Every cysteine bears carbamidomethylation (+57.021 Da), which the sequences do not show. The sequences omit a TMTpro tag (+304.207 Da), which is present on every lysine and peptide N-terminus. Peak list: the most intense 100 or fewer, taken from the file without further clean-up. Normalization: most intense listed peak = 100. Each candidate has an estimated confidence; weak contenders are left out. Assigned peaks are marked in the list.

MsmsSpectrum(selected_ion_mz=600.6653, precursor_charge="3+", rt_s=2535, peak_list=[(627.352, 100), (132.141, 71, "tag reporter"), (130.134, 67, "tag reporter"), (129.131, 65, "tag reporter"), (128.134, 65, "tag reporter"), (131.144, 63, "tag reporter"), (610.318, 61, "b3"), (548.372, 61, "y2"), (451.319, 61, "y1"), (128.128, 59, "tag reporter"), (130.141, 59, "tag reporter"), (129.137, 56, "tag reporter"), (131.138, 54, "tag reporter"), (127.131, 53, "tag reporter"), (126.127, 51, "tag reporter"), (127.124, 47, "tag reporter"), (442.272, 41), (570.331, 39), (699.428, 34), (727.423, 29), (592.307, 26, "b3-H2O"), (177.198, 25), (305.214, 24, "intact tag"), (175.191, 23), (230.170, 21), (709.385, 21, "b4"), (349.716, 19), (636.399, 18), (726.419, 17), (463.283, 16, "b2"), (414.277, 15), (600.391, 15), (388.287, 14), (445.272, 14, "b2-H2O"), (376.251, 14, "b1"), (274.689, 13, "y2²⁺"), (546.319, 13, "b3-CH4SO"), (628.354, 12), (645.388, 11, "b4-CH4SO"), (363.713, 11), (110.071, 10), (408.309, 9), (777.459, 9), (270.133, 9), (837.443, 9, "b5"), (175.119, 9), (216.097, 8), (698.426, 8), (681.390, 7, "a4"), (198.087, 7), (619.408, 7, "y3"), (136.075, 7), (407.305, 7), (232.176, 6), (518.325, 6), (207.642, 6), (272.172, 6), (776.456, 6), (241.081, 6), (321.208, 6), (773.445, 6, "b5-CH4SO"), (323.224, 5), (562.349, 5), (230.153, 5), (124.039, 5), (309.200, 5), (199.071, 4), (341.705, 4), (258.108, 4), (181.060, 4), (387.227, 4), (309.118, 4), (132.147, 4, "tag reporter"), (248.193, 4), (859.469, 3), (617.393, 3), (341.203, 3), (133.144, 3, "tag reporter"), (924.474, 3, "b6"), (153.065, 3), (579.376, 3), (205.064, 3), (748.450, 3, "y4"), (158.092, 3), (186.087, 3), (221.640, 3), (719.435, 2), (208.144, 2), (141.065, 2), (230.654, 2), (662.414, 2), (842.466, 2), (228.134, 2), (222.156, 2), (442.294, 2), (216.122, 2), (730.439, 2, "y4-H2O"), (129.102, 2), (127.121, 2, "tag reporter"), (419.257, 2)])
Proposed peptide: ASM[Oxidation]VQSQEAPK 99%
Theoretical neutral mass: 1798.9744 Da; Matched intensity: 62%; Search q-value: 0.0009; Protein match: Ribosome-binding protein 1 (Rrbp1, Q99PL5); Species: Mus musculus; Neutral mass: 1798.974 Da; Residues the ladder does not order: none

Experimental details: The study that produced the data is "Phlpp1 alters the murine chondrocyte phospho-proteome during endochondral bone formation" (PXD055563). The specimen is from Mus musculus. Conditions of this sample: material: chondrocytes; extract: total protein (unenriched); fraction: 12. enzyme=trypsin. MS used: Orbitrap Fusion Lumos.